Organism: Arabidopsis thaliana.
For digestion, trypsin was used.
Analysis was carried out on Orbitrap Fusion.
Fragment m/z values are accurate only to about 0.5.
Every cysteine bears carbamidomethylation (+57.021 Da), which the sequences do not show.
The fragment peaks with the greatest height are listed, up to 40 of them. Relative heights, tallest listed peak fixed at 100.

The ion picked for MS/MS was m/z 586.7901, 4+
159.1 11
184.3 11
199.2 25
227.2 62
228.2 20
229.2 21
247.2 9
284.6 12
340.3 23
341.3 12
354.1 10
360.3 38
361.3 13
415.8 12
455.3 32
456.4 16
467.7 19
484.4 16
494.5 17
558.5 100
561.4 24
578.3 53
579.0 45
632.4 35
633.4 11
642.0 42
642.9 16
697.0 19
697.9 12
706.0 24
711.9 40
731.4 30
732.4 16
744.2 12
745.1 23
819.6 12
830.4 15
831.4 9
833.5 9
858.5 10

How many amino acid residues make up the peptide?
Residues: 21.

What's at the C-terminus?
Lysine, written K.

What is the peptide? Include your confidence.
#1 NPGDWHNLQAMLHVVAGWNGK: 0.99

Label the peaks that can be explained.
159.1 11 immonium W
184.3 11 unassigned
199.2 25 unassigned
227.2 62 unassigned
228.2 20 unassigned
229.2 21 unassigned
247.2 9 unassigned
284.6 12 unassigned
340.3 23 unassigned
341.3 12 unassigned
354.1 10 b6^2+
360.3 38 unassigned
361.3 13 unassigned
415.8 12 y8^2+
455.3 32 unassigned
456.4 16 unassigned
467.7 19 unassigned
484.4 16 y9^2+
494.5 17 unassigned
558.5 100 b10-H2O^2+
561.4 24 y5
578.3 53 unassigned
579.0 45 unassigned
632.4 35 y6
633.4 11 y6 iso1
642.0 42 y12^2+
642.9 16 unassigned
697.0 19 unassigned
697.9 12 unassigned
706.0 24 y13^2+
711.9 40 y19^3+
731.4 30 y7
732.4 16 y7 iso1
744.2 12 y20^3+
745.1 23 unassigned
819.6 12 y15^2+
830.4 15 y8
831.4 9 y8 iso1
833.5 9 unassigned
858.5 10 unassigned

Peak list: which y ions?
y5, y6, y7, y8, y9, y12, y13, y15, y19 and y20.

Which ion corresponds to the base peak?
For m/z 558.5, the assignment is b10-H2O^2+: the first 10 residues (NPGDWHNLQA), charge 2+ after loss of water.

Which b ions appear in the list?
b6.

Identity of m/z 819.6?
m/z 819.6, ion y15^2+, the last 15 residues (NLQAMLHVVAGWNGK), charge 2+.